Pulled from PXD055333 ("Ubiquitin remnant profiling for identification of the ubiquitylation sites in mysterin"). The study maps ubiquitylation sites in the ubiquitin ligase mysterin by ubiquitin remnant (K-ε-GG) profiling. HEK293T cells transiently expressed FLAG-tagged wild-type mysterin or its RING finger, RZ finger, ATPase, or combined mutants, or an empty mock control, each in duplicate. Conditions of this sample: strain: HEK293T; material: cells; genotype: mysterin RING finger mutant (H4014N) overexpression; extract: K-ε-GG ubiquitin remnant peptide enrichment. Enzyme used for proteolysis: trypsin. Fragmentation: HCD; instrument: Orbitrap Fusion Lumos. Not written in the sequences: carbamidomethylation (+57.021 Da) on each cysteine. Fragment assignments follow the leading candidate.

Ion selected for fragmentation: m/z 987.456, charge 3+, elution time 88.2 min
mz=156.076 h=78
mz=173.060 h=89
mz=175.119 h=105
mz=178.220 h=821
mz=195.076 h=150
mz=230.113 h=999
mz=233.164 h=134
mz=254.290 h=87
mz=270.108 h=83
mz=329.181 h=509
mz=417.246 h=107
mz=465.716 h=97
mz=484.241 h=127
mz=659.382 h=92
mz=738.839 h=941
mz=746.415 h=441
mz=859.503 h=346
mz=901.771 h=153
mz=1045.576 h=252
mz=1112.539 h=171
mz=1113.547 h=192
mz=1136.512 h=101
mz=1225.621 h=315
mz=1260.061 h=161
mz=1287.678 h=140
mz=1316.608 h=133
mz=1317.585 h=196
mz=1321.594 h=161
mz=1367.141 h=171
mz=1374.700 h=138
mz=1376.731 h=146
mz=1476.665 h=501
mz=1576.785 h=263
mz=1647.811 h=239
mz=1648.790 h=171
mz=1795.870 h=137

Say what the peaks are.
175.119 -> y1 +R; 417.246 -> y3 +LE; 659.382 -> y4 +K(gg); 746.415 -> y5 +S; 859.503 -> y6 +L; 1045.576 -> y7 +W; 1287.678 -> y9 +NQ; 1374.700 -> y10 +S; 1576.785 -> y12 +SD; 1647.811 -> y13 +A; 1260.061 -> y20 2+; 1316.608 -> y21 2+ +I; 230.113 -> b2 +TQ; 329.181 -> b3 +V; 1136.512 -> y18-NH3 2+

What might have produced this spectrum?
TQVIDDESDYFASDSNQWLSK(gg)LER (99%)

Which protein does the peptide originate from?
Activating signal cointegrator 1 (TRIP4, Q15650), residues 280 to 303.

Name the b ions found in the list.
b2 and b3.